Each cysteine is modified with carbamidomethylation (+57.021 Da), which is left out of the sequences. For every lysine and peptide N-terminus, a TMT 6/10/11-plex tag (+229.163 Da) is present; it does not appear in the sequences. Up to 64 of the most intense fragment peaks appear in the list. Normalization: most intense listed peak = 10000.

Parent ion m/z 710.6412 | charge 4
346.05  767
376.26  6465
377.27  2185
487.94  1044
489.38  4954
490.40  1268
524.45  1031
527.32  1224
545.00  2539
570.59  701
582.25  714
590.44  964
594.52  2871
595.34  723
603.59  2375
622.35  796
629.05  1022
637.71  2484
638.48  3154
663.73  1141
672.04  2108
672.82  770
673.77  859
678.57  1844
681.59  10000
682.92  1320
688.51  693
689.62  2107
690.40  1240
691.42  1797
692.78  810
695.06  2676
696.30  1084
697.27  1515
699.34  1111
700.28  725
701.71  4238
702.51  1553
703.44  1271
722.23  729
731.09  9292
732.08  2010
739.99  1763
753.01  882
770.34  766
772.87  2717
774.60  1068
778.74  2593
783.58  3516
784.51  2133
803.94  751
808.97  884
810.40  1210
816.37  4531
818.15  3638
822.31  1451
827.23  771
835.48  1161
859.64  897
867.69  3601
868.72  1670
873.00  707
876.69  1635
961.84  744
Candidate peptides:
#1 TPVFQSSQTSSVSSVNPSVTTIK, confident
Monoisotopic mass: 2838.5380 Da | Precursor error: -0.8 ppm | Protein: Golgin subfamily A member 5 (GOLGA5, Q8TBA6) | Position in protein: 147-169 | Taxon: Homo sapiens
Peak identities:
y1	376.26
y2	489.38
y3	590.44
y4	691.42
y8++	545.00
y11++	681.59
y12++	731.09
y14++	818.15
b3	527.32
b12++	739.99
b13++	783.58
b14++	827.23
b15++	876.69
y13++ or b13-H2O++	774.60
y1 iso1	377.27
y2 iso1	490.40

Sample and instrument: The sample comes from Homo sapiens. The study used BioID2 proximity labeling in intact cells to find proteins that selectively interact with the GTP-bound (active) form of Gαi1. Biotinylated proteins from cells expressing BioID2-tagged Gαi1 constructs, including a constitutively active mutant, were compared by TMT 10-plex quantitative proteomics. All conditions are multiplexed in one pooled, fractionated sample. The digesting enzyme was trypsin. Measured on Orbitrap Fusion (CID). Fragment tolerance: 0.5 m/z.